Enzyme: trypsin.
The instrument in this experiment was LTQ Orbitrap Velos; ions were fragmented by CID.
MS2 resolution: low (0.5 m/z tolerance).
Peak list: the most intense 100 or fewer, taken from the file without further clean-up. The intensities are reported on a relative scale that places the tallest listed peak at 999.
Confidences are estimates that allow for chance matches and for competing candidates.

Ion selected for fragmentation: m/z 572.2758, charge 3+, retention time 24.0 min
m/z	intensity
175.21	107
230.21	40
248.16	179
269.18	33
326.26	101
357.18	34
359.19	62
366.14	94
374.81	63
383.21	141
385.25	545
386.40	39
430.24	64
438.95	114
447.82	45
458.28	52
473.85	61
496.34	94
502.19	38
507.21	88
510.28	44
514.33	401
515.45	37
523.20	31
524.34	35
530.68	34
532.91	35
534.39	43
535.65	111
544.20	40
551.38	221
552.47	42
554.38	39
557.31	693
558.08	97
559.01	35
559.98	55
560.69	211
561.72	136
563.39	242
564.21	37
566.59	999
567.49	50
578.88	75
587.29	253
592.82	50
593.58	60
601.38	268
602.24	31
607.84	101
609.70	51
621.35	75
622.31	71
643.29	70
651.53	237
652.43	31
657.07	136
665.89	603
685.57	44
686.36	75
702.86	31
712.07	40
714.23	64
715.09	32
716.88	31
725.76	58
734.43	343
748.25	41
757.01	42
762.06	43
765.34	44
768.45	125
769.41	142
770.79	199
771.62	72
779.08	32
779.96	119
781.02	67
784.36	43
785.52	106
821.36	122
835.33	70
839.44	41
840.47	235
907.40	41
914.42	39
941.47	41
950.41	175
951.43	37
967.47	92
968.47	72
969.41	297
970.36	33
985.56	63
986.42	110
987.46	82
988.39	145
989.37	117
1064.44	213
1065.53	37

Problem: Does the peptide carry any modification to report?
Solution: Yes. To report: a TMT 6/10/11-plex tag on the N-terminus and N-ethylmaleimide on C1.

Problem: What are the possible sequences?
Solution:
  [TMT6plex]-C[Nethylmaleimide]FSEENHEPLR (99%)

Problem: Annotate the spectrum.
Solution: 175.21: y(1) | 326.26: y(5)²⁺ | 383.21: y(6)²⁺ | 385.25: y(3) | 386.40: y(3)+i | 430.24: a(1) | 447.82: y(7)²⁺ | 458.28: b(1) | 496.34: y(4)-H2O | 514.33: y(4) | 515.45: y(4)+i | 566.59: precursor-H2O³⁺ | 587.29: b(2)-H2O | 601.38: b(7)²⁺ | 665.89: b(8)²⁺ | 765.34: y(6) | 770.79: b(10)²⁺ | 821.36: b(4) | 950.41: b(5) | 951.43: b(5)+i | 1064.44: b(6) | 1065.53: b(6)+i

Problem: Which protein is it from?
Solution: Vacuolar protein sorting-associated protein 35 (Vps35, Q9EQH3), residues 640 to 650.